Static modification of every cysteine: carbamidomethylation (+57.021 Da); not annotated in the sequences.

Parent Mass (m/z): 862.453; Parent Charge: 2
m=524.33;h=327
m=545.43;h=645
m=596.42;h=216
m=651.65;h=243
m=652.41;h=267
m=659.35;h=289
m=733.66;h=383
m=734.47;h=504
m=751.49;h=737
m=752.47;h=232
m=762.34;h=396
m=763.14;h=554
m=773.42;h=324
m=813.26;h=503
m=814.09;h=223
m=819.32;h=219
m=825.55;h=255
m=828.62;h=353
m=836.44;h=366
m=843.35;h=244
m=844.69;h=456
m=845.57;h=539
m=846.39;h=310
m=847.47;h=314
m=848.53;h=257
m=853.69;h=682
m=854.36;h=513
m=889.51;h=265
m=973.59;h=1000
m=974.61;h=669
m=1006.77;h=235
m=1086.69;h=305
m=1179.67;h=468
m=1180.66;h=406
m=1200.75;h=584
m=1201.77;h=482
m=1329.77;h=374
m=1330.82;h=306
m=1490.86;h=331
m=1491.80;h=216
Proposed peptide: VTGHENLLSNNPTLSK [secure]
Mods: none; Molecular formula: C73H122N22O26; Calculated mass: 1722.8901 Da; Share of listed intensity explained: 56%; Cleavages seen: 9 of 15; Measured neutral mass: 1722.891 Da; Residues whose order the peaks leave open: T2-H4, L8-S9, P12-L14, S15-K16
Peaks accounted for:
545.43	y5
659.35	y6
773.42	y7
973.59	y9
1086.69	y10
1200.75	y11
1329.77	y12
813.26	y15++
524.33	b5
751.49	b7
1179.67	b11
1490.86	b14
853.69	precursor-H2O++
752.47	b7 isotope
974.61	y9 isotope
1180.66	b11 isotope
1201.77	y11 isotope
1330.82	y12 isotope
1491.80	b14 isotope

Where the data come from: The specimen is from Chlamydomonas reinhardtii. Sample conditions: run type: fraction series; strain: UTEX 2337 (cell wall-less); material: whole cells; extract: nuclear extract (CelLytic PN kit); method: size exclusion fractionation (BioSep-SEC-s4000), Orbitrap Fusion; fraction: 27. The proteins underwent trypsin digestion. MS2 resolution: low (0.5 m/z tolerance).